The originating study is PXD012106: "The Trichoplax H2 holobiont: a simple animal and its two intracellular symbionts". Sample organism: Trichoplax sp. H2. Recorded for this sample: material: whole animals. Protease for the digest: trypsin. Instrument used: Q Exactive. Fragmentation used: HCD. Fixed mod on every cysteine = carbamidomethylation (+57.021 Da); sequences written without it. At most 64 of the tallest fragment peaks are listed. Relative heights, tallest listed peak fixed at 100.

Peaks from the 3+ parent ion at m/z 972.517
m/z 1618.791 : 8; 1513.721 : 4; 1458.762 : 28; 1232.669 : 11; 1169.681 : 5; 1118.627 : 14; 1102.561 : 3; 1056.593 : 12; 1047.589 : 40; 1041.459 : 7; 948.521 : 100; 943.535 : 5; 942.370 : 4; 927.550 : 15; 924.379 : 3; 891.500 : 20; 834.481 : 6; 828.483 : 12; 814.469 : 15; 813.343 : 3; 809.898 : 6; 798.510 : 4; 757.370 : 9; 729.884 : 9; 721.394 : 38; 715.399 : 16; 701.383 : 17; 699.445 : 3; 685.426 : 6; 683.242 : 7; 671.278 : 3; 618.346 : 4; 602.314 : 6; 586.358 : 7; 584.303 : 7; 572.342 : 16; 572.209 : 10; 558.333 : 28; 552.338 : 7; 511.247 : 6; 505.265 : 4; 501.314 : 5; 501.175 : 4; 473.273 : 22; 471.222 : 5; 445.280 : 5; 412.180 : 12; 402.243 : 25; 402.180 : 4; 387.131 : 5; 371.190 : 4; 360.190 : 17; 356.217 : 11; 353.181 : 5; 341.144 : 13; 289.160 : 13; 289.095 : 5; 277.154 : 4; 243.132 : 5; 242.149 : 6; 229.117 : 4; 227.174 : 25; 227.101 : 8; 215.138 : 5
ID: ILEPVYLVEIQCPENAVGGIYGVLNR (confidence 0.99)
Mods: only the fixed ones; Chemical formula: C132H211N33O39S; Theoretical neutral mass: 2914.5263 Da; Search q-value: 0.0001; Protein match: Tr-type G domain-containing protein (TRIADDRAFT_37398, B3RSP1); Position in protein: 710-735; Neutral mass: 2914.529 Da; Order not shown by the fragments: P4-V5, P13-E14, N25-R26
Fragment matches:
y2 289.16
y3 402.24
y4 501.31
y5 558.33
y6 721.39
y7 834.48
y8 891.50
y9 948.52
y10 1047.59
y11 1118.63
y12 1232.67
y14 1458.76
y14^2+ 729.88
y15 1618.79
y15^2+ 809.90
b2 227.17
b3 356.22
b5 552.34
b6 715.40
b7 828.48
b8 927.55
b9 1056.59
b10 1169.68
LE-CO internal 215.14
EP internal 227.10
VE internal 229.12
IQ internal 242.15
LE internal 243.13
YL internal 277.15
QC internal 289.10
PEN internal 341.14
EIQ-H2O internal 353.18
PVY internal 360.19
EIQ internal 371.19
CPE internal 387.13
IQC internal 402.18
PENA internal 412.18
PVYL internal 473.27
CPEN internal 501.18
YLVE internal 505.27
PENAV internal 511.25
PVYLV internal 572.34
PVYLVE internal 701.38